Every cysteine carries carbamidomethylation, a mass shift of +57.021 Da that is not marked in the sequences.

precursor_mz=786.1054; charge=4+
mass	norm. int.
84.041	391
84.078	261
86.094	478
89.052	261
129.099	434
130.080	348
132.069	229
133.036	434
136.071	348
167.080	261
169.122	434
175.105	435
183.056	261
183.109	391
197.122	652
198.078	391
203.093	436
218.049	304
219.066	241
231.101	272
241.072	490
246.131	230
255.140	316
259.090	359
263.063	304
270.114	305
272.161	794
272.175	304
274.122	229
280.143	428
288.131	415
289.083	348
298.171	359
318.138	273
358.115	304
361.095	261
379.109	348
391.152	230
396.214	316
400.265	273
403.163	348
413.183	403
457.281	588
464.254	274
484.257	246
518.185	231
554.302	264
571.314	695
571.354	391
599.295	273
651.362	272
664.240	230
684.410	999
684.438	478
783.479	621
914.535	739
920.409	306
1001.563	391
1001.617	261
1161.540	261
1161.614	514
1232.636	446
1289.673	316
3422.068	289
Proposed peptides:
1. TTPVTWDM(ox)NCLEEVCGACSMVINGKPR (prob. 90%)
PTMs: oxidation on M8; Elemental formula: C129H209N37O44S5; Calculated mass: 3140.3858 Da; Error: +2.1 ppm; Explained intensity: 30%; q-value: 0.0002; Protein: Succinate dehydrogenase iron-sulfur subunit (sdhB, P08066); Observed mass: 3140.392 Da; Residues the ladder does not order: T1-G16, A17-C18, I22-N23, P26-R27
Fragment matches: {"684.410": "y6", "272.161": "a3", "914.535": "y8", "783.479": "y7", "457.281": "y4", "86.094": "imm L/I", "1232.636": "y11", "175.105": "a2", "1001.563": "y9", "379.109": "CSM internal", "403.163": "TWD internal", "272.175": "y2", "400.265": "y3", "554.302": "y5-NH3", "484.257": "PVTW internal"}

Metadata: Species sampled: Bacillus subtilis. Experimental condition: extract: phosphopeptide enrichment. Protein digestion was performed with trypsin. Spectra from TripleTOF 5600.